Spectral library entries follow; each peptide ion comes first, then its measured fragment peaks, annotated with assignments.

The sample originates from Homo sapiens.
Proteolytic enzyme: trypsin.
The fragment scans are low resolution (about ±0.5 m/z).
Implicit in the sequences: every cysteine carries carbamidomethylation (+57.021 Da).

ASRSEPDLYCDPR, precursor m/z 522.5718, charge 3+
129.07 , 38
136.10 , 38 immonium Y
157.09 , 18 y1-H2O+
158.02 , 16
173.10 , 16
175.15 , 20 y1+
185.12 , 100
201.15 , 20
203.10 , 30
213.13 , 74
272.21 , 89 y2+
300.16 , 48
372.66 , 55 b7++
373.19 , 26
379.66 , 41
407.12 , 16
414.16 , 24
416.13 , 35
423.19 , 23
504.34 , 18
505.20 , 35
513.19 , 17 b5-H2O+
514.20 , 20 b5-NH3+
531.25 , 22 b5+
547.16 , 20 y4+
576.20 , 19
590.29 , 30 b10++
633.26 , 24
647.31 , 23
661.27 , 21
710.15 , 19 y5+
743.23 , 43 b7+
744.34 , 74
745.30 , 25
746.36 , 22
758.38 , 45
831.32 , 51
832.27 , 32
856.38 , 17 b8+
932.44 , 30
Assignment confidence: 0.99